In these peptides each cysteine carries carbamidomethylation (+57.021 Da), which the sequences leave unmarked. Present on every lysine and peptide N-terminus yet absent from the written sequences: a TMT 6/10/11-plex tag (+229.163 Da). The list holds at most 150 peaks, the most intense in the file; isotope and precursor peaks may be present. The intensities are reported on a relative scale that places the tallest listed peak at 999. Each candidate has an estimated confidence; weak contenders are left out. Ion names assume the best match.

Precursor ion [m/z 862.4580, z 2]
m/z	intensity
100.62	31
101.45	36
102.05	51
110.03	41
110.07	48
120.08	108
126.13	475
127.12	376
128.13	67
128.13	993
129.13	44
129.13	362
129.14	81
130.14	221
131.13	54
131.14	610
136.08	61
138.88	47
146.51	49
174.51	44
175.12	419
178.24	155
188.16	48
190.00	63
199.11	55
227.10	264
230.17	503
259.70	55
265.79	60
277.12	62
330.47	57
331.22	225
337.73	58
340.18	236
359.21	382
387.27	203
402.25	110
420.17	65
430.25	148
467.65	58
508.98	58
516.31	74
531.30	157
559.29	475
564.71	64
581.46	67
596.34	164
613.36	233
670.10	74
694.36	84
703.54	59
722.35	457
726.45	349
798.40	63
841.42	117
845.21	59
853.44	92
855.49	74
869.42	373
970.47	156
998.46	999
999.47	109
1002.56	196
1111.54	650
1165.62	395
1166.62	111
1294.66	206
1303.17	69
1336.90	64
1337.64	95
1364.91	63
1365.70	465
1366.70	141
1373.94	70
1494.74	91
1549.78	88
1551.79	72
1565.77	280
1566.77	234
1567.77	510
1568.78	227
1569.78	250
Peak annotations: 175.12 y1, 387.27 y3, 516.31 y4, 613.36 y5, 726.45 y6, 855.49 y7, 1002.56 y8, 1165.62 y9, 1294.66 y10, 1365.70 y11, 359.21 b1, 430.25 b2, 559.29 b3, 722.35 b4, 869.42 b5, 998.46 b6, 1111.54 b7, 1337.64 b9, 1549.78 b11, 596.34 y5-NH3, 331.22 a1, 402.25 a2, 531.30 a3, 694.36 a4, 841.42 a5, 970.47 a6, 853.44 parent-H2O++, 199.11 int PE-CO, 227.10 int PE, 277.12 int FE, 340.18 int ELP, 102.05 immonium E, 120.08 immonium F, 136.08 immonium Y, 230.17 tag ion, 126.13 reporter ion, 127.12 reporter ion, 128.13 reporter ion, 128.13 reporter ion, 129.13 reporter ion, 129.13 reporter ion, 129.14 reporter ion, 130.14 reporter ion, 131.13 reporter ion, 131.14 reporter ion, 999.47 b6 isotope, 1166.62 y9 isotope, 1366.70 y11 isotope
Best match: EAEYFELPELVR - 99%
Mods: only the fixed ones; Theoretical neutral mass: 1722.9031 Da; Share of listed intensity explained: 79%; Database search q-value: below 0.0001; Source protein: BTB domain-containing protein (KCTD12, A0ABI7WJX0); Position in protein: 116-127; Measured neutral mass: 1722.901 Da; Order not shown by the fragments: L10-V11

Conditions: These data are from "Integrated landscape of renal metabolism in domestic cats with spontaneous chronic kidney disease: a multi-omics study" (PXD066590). The sample was taken from Felis catus. The sample: material: kidney cortex. Proteins were digested with trypsin. The instrument was Orbitrap Fusion Lumos.